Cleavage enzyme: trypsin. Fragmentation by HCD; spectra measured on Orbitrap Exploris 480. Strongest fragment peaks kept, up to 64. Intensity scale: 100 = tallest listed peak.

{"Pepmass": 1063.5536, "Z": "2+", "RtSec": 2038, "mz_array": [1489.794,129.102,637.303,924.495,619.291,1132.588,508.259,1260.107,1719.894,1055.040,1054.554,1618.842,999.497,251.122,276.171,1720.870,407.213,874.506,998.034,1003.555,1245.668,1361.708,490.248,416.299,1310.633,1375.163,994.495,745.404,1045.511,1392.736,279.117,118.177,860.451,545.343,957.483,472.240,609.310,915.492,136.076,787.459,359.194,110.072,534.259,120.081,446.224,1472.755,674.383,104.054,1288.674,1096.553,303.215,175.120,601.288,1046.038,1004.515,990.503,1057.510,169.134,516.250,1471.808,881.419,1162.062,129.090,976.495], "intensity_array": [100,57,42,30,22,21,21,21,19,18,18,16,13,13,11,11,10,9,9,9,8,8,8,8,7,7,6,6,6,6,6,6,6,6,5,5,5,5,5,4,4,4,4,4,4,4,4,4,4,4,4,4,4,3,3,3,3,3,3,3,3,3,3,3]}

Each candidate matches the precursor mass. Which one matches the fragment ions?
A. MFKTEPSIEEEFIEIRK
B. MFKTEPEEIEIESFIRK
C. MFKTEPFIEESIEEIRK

The answer is C. Match counts for b and y ions: 16 for A, 15 for B and 24 for C.

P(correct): 0.99
Interpreted peaks: 303.215 [y2], 416.299 [y3], 545.343 [y4], 674.383 [y5], 787.459 [y6], 874.506 [y7], 1003.555 [y8], 1132.588 [y9], 1245.668 [y10], 1392.736 [y11], 1489.794 [y12], 745.404 [y12++], 1618.842 [y13], 1719.894 [y14], 860.451 [y14++], 924.495 [y15++], 998.034 [y16++], 279.117 [b2], 407.213 [b3], 508.259 [b4], 637.303 [b5], 881.419 [b7], 994.495 [b8], 990.503 [b16++], 129.102 [y1-H2O], 1471.808 [y12-H2O], 1472.755 [y12-NH3], 915.492 [y15-H2O++], 490.248 [b4-H2O], 619.291 [b5-H2O], 976.495 [b8-H2O], 251.122 [a2], 609.310 [a5], 1054.554 [parent-H2O++], 1055.040 [parent-NH3++], 276.171 [int(FK)], 359.194 [int(KTE)], 104.054 [M immonium], 120.081 [F immonium]